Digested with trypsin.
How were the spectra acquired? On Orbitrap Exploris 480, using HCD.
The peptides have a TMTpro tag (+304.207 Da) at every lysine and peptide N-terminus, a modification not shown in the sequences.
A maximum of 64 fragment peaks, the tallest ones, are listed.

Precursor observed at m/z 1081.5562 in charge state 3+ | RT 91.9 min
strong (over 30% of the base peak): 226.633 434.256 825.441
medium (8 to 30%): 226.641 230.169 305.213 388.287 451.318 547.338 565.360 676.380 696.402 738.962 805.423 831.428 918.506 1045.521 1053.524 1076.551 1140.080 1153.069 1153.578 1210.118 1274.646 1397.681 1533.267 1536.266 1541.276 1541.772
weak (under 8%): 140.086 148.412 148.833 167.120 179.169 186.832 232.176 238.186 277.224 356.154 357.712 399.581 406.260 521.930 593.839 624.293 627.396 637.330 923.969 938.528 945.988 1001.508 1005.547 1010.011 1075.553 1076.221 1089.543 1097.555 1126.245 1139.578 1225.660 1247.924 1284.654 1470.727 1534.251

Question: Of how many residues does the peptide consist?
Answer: Peptide length = 24 residues.

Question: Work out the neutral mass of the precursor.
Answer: 3241.647 Da, obtained as 3 × (m/z − 1.00728).

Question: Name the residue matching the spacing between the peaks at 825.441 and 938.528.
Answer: Gap 113.087: leucine or isoleucine (L/I), residue mass 113.084.

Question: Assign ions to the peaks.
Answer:
451.318: y(1)
565.360: y(2)
696.402: y(3)
825.441: y(4)
938.528: y(5)
434.256: b(1)
547.338: b(2)
676.380: b(3)
805.423: b(4)
918.506: b(5)
1005.547: b(6)
831.428: b(11)++
923.969: b(14)++
1010.011: b(16)++
1053.524: b(17)++
1153.069: b(19)++
637.330: b(8)-NH3++
406.260: a(1)
1075.553: precursor-H2O+++
305.213: whole tag
1153.578: b(19)++ iso1

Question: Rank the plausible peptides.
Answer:
* ELEEISERLEEAGGATSAQIEMNK, almost certain

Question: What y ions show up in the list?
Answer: y1, y2, y3, y4 and y5.

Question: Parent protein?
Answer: Myosin-2 (Myh2, G3UW82), residues 1149 to 1172; number of other genes with the same peptide: 2.